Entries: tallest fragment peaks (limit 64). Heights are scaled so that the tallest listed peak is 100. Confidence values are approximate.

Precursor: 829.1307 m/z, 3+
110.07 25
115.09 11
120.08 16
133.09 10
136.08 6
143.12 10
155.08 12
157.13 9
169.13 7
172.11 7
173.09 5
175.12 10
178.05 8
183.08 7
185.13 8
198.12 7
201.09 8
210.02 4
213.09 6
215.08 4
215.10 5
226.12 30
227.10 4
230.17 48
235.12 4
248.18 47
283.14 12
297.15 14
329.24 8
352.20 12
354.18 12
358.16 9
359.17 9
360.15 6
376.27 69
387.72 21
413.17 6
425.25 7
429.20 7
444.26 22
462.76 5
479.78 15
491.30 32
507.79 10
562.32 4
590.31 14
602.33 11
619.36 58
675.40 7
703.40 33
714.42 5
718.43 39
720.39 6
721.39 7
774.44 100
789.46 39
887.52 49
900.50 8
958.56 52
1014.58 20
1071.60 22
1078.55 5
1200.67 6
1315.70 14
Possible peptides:
- (tmt)-VC(cam)TLALALEDVGPQAVQDK(tmt) (confidence 0.99)
Mods: a TMT 6/10/11-plex tag on the N-terminus, carbamidomethylation on C2 and a TMT 6/10/11-plex tag on K19
Elemental formula: C103[13C]8H187N25[15N]2O34S
Theoretical neutral mass: 2484.3664 Da
Share of listed intensity explained: 70%
Bonds covered: 15 of 18
Explained peaks: b5 = 774.44 | y1 = 376.27 | y3 = 619.36 | b7 = 958.56 | b6 = 887.52 | intact tag = 230.17 | y5 = 789.46 | y4 = 718.43 | b4 = 703.40 | y2 = 491.30 | PQ internal = 226.12 | y8 = 1071.60 | y7 = 1014.58 | PQA internal = 297.15 | b10 = 1315.70 | b3 = 590.31 | GPQ internal = 283.14 | GPQA internal = 354.18 | GP internal = 155.08 | y3-NH3 = 602.33 | y7++ = 507.79 | LA-CO internal = 157.13 | LED internal = 358.16 | LA internal = 185.13 | b1 = 329.24 | y6-NH3 = 900.50 | PQ-CO internal = 198.12 | a4 = 675.40 | ALED internal = 429.20 | b9 = 1200.67 | DV internal = 215.10 | a3 = 562.32

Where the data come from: The proteins had been digested by trypsin.